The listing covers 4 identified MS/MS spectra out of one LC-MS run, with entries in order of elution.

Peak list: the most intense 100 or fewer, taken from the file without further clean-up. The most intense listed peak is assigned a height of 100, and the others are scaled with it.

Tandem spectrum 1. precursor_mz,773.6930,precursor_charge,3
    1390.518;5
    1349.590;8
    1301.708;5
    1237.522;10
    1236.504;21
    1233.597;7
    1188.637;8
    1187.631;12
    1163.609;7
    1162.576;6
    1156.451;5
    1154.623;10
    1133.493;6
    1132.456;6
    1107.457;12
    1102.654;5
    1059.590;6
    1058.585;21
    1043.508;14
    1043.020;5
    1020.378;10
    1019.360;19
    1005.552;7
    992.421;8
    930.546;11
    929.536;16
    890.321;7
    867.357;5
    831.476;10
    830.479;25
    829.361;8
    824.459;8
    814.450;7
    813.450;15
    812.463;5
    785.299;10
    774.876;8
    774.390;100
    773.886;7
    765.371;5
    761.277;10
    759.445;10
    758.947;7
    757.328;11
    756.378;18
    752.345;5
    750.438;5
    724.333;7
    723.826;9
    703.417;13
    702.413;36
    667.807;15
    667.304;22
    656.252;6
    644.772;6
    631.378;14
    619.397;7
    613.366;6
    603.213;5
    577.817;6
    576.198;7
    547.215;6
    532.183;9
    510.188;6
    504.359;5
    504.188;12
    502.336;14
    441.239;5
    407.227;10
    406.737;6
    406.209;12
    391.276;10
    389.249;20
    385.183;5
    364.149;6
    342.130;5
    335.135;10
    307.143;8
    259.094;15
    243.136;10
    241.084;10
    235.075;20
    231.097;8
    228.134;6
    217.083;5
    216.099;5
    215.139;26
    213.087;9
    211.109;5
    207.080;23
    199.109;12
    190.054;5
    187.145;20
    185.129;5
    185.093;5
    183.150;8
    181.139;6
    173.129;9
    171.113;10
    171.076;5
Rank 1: M[+15.9949]SPDEGQEELEEVQAELK[+114.0429]K [95%]
Protein match: Putative divalent cation/proton antiporter TMEM165 (TMEM165, Q9HC07)
Protein positions: 181-199
Peak assignments: b2-CH4SO (171.076); a2 (207.080); b2 (235.075); internal PDE (342.130); y2 (389.249); y6-H2O^2+ (406.737); y6-NH3^2+ (407.227); y3 (502.336); b5 (576.198); y4-H2O (613.366); y4 (631.378); internal PDEGQE (656.252); y5 (702.413); y5 isotope (703.417); b7 (761.277); y6-H2O (812.463); y6-NH3 (813.450); y6-NH3 isotope (814.450); y6 (830.479); y6 isotope (831.476); b8 (890.321); y7 (929.536); y7 isotope (930.546); b9 (1019.360); y17^2+ (1043.020); y8 (1058.585); y8 isotope (1059.590); b10 (1132.456); y9 (1187.631); y9 isotope (1188.637); b12 (1390.518)

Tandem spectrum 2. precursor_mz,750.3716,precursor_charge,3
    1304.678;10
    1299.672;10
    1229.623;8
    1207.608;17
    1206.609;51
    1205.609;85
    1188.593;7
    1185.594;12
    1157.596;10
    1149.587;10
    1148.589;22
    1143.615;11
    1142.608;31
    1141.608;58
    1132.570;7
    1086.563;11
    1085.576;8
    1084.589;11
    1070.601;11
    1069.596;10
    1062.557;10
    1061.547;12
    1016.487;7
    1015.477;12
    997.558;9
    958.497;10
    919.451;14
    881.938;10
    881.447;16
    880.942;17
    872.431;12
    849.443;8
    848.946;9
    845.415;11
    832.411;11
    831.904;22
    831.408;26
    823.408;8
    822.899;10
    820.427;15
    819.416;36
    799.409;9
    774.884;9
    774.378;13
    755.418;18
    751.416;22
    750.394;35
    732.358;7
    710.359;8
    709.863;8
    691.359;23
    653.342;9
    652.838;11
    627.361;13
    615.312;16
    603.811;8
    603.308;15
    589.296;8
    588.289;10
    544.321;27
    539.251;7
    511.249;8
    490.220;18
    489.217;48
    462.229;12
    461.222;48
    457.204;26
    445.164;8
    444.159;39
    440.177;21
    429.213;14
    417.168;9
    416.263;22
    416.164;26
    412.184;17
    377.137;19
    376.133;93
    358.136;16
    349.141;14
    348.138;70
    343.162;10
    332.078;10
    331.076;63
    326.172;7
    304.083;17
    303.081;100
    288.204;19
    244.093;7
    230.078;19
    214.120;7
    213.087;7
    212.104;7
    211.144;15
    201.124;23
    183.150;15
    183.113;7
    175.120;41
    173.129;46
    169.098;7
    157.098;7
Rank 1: C[+125.0477]FIVGADNVGSK[+114.0429]QM[+15.9949]QQIR [90%]
Peak assignments: internal VG (157.098); y1 (175.120); internal NV (214.120); internal DN (230.078); internal GAD (244.093); y2 (288.204); internal VGAD (343.162); a2 (348.138); a2 isotope (349.141); internal GADN (358.136); b2 (376.133); b2 isotope (377.137); y3 (416.263); a3 (461.222); a3 isotope (462.229); b3 (489.217); b3 isotope (490.220); y4 (544.321); b4 (588.289); y9^2+ (603.308); y9^2+ isotope (603.811); y5-CH4SO (627.361); y10^2+ (652.838); y10^2+ isotope (653.342); y5 (691.359); y11^2+ (709.863); y11^2+ isotope (710.359); y6-CH4SO (755.418); y14-CH4SO^2+ (799.409); y6 (819.416); y6 isotope (820.427); y14-NH3^2+ (822.899); y14-NH3^2+ isotope (823.408); y14^2+ (831.408); y14^2+ isotope (831.904); y14^2+ 2nd isotope (832.411); y15-CH4SO^2+ (848.946); y15-CH4SO^2+ isotope (849.443); y15-NH3^2+ (872.431); y15^2+ (880.942); y15^2+ isotope (881.447); y7-CH4SO (997.558); y7 (1061.547); y7 isotope (1062.557); y8-CH4SO (1084.589); y9-CH4SO (1141.608); y9-CH4SO isotope (1142.608); y9-CH4SO 2nd isotope (1143.615); y8 (1148.589); y8 isotope (1149.587); y9-NH3 (1188.593); y9 (1205.609); y9 isotope (1206.609); y9 2nd isotope (1207.608); y10 (1304.678)

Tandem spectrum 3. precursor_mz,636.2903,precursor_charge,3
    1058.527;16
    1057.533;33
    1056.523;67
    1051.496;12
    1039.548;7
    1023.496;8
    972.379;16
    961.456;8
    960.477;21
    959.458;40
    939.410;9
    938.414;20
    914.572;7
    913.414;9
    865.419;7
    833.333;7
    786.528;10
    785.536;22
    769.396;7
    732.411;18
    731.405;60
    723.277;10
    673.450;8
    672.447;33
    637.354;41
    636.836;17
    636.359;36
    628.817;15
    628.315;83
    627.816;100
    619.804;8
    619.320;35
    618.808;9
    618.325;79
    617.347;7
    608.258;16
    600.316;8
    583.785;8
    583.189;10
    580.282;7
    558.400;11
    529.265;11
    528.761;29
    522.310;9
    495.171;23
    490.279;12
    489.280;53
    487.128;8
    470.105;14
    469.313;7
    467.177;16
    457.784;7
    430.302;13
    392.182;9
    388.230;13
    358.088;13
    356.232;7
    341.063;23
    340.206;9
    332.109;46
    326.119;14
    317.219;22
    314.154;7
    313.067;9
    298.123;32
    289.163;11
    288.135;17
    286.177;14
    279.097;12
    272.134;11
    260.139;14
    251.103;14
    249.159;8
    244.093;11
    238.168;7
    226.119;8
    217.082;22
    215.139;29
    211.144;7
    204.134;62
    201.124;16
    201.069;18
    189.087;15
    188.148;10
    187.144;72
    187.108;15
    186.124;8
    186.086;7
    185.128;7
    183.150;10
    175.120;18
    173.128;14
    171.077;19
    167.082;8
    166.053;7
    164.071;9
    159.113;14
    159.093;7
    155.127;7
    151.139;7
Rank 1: TDDYLDQPC[+125.0477]LETVNR [90%]
Protein match: Rab GDP dissociation inhibitor alpha (GDI1, P31150)
Protein positions: 194-208
Peak assignments: y1 (175.120); a2 (189.087); b2 (217.082); y2-NH3 (272.134); y2 (289.163); b3 (332.109); y3 (388.230); internal DYL (392.182); a4 (467.177); y4 (489.280); y4 isotope (490.279); b4 (495.171); y8^2+ (528.761); y8^2+ isotope (529.265); y9-H2O^2+ (583.785); y5-H2O (600.316); b5 (608.258); y5 (618.325); b6 (723.277); y6 (731.405); y6 isotope (732.411); b7-H2O (833.333); y7 (959.458); y8 (1056.523); y8 isotope (1057.533); y8 2nd isotope (1058.527)

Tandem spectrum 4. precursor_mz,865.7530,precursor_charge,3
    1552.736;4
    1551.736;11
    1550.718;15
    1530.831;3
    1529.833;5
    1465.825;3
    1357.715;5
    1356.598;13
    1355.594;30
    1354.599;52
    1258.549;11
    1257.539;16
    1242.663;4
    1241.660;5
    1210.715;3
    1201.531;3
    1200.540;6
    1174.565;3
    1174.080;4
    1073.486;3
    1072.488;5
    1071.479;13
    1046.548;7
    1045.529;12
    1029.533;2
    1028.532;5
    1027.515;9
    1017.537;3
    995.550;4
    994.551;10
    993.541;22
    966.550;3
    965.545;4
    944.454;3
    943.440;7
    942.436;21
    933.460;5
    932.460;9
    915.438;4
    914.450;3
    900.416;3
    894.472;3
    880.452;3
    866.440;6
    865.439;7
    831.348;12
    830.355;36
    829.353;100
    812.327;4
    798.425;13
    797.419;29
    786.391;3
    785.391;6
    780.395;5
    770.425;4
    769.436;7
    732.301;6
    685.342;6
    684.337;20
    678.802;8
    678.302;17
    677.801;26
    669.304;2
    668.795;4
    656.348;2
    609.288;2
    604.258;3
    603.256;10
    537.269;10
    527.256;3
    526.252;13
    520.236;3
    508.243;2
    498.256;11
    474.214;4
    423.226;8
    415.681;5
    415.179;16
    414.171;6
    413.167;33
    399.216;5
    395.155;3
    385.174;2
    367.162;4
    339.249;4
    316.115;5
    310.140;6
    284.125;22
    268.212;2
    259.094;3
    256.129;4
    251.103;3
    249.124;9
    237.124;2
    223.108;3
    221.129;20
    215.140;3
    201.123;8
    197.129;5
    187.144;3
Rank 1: TFPPDLNFLPVPGEELPEEC[+125.0477]AR [90%]
Protein match: Clustered mitochondria protein homolog (CLUH, O75153)
Protein positions: 569-590
Peak assignments: internal PV (197.129); a2 (221.129); b2 (249.124); internal EE (259.094); internal PGE (284.125); internal PPD (310.140); internal GEE (316.115); internal PGEE (413.167); internal PGEE isotope (414.171); y6^2+ (415.179); y6^2+ isotope (415.681); internal PPDL (423.226); y3 (474.214); internal PGEEL (526.252); internal PGEEL isotope (527.256); internal PPDLN (537.269); y4 (603.256); y4 isotope (604.258); internal PVPGEE (609.288); y11-H2O^2+ (668.795); y11^2+ (677.801); y11^2+ isotope (678.302); y11^2+ 2nd isotope (678.802); internal PPDLNF (684.337); internal PPDLNF isotope (685.342); y5 (732.301); b7 (785.391); b7 isotope (786.391); y6-NH3 (812.327); y6 (829.353); y6 isotope (830.355); b8-H2O (914.450); b8 (932.460); b8 isotope (933.460); y7 (942.436); y7 isotope (943.440); a9 (1017.537); b9 (1045.529); y8 (1071.479); y8 isotope (1072.488); y8 2nd isotope (1073.486); y20^2+ (1174.080); b11 (1241.660); b11 isotope (1242.663); y10 (1257.539); y10 isotope (1258.549); y11 (1354.599); y11 isotope (1355.594); y11 2nd isotope (1356.598); y13 (1550.718)

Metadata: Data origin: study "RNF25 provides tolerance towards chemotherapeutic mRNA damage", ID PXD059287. In terms of species, the sample is from Homo sapiens. SILAC HAP1 lysates (RIPA, 500 mM NaCl, sonication) pooled 1:1:1, acetone precipitated, trypsin digested; diGly antibody or TiO2 enrichment, SCX fractionation, StageTips; nanoLC C18 55 cm, DDA top15 HCD on Orbitrap. Proteins were subjected to digestion with trypsin. Spectra were recorded on Q Exactive Plus using HCD fragmentation.